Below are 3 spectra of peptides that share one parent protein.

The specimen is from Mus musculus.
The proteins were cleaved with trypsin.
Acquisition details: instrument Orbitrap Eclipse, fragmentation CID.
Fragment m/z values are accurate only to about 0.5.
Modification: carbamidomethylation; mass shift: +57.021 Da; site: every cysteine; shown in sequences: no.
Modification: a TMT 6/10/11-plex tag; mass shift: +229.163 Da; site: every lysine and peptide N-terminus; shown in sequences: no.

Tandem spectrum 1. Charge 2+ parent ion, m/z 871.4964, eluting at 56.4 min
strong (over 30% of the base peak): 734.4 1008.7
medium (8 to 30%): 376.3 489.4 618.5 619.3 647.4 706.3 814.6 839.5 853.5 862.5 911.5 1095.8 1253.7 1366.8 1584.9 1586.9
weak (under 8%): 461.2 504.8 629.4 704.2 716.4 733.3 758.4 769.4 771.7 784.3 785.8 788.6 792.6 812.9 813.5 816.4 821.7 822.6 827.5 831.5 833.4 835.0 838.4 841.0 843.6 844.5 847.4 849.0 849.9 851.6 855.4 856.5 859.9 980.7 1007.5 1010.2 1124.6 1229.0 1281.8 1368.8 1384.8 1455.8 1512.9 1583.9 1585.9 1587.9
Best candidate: GSSWSPPPVEIK
Match confidence: very strong
What each peak is: 376.3 [y1], 461.2 [b3], 489.4 [y2], 618.5 [y3], 629.4 [b4-H2O], 647.4 [b4], 706.3 [a5], 716.4 [b5-H2O], 734.4 [b5], 813.5 [b6-H2O], 814.6 [y5], 831.5 [b6], 862.5 [precursor-H2O^2], 911.5 [y6], 1007.5 [b8-H2O], 1008.7 [y7], 1095.8 [y8], 1124.6 [b9], 1253.7 [b10], 1281.8 [y9], 1366.8 [b11], 1368.8 [y10], 1455.8 [y11]

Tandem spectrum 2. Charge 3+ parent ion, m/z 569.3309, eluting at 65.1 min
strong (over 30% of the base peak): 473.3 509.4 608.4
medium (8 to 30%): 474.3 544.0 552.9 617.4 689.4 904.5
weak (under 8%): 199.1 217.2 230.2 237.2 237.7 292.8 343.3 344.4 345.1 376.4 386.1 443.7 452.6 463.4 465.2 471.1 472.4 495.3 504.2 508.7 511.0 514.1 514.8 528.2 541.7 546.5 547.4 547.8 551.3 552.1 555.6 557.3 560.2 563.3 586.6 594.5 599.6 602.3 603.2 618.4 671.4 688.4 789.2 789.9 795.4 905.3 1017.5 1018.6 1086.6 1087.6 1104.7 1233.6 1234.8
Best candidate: TMLLTDISEPK
Match confidence: very strong
What each peak is: 237.2 [y2^2], 376.4 [y1], 443.7 [b6-H2O^2], 452.6 [b6^2], 473.3 [y2], 474.3 [y2 isotope], 509.4 [b7^2], 544.0 [b8-H2O^2], 552.9 [b8^2], 602.3 [y3], 603.2 [y3 isotope], 608.4 [b9-H2O^2], 617.4 [b9^2], 671.4 [y4-H2O], 689.4 [y4], 904.5 [b6], 905.3 [b6 isotope], 1017.5 [b7], 1233.6 [b9]

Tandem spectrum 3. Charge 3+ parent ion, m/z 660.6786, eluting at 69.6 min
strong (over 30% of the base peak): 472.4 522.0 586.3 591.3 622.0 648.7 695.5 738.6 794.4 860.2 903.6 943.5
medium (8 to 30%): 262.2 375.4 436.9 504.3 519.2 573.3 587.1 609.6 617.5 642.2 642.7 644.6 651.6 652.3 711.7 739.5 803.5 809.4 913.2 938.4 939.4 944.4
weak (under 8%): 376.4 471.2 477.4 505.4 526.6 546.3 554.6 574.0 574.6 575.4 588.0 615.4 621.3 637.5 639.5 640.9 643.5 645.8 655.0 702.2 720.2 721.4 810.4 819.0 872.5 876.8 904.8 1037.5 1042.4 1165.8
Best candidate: QIGTGDAAVEAFSELSR
Match confidence: very strong
What each peak is: 262.2 [y2], 375.4 [y3], 436.9 [b7^2], 471.2 [b2], 472.4 [b8^2], 504.3 [y4], 505.4 [y4 isotope], 519.2 [y9^2], 522.0 [b9^2], 573.3 [y5-H2O], 586.3 [b10^2], 591.3 [y5], 622.0 [b11^2], 695.5 [b12^2], 721.4 [y6-NH3], 738.6 [y6], 739.5 [y6 isotope], 794.4 [b14-H2O^2], 809.4 [y7], 810.4 [y7 isotope], 860.2 [b15^2], 872.5 [b7], 903.6 [b16^2], 938.4 [y8], 939.4 [y8 isotope], 943.5 [b8], 944.4 [b8 isotope], 1037.5 [y9], 1042.4 [b9]

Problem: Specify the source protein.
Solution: Protein ELYS (Ahctf1, Q8CJF7).